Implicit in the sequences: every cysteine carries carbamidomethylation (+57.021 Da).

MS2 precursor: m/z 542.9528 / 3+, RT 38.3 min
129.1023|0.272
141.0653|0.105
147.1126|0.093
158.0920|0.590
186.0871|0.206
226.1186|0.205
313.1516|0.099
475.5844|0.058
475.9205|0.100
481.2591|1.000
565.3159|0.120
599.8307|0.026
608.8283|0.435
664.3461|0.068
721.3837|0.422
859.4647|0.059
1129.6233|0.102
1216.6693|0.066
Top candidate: NAPQSPNSTKVEQVK [90%]
Mods: none; Formula: C68H115N21O25; Calculated mass: 1625.8373 Da; Error: -0.4 ppm; Backbone bonds with an ion: 4 of 14; Measured neutral mass: 1625.837 Da
What each peak is:
129.1023|0.272 <y1-H2O>
141.0653|0.105 <n/a>
147.1126|0.093 <y1>
158.0920|0.590 <a2>
186.0871|0.206 <b2>
226.1186|0.205 <int. PQ>
313.1516|0.099 <int. PQS>
475.5844|0.058 <n/a>
475.9205|0.100 <n/a>
481.2591|1.000 <y13³⁺>
565.3159|0.120 <y10²⁺>
599.8307|0.026 <y11-H2O²⁺>
608.8283|0.435 <y11²⁺>
664.3461|0.068 <y12-NH3²⁺>
721.3837|0.422 <y13²⁺>
859.4647|0.059 <n/a>
1129.6233|0.102 <y10>
1216.6693|0.066 <n/a>

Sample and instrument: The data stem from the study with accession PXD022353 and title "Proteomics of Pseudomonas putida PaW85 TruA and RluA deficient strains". Organism: Pseudomonas putida KT2440. Sample details: strain: PaW85 (KT2440 isogenic); material: whole cells; genotype: rluA deletion; medium: M9 glucose + casamino acids; time: mid-log phase. Protease: trypsin. MS/MS acquired on LTQ Orbitrap XL.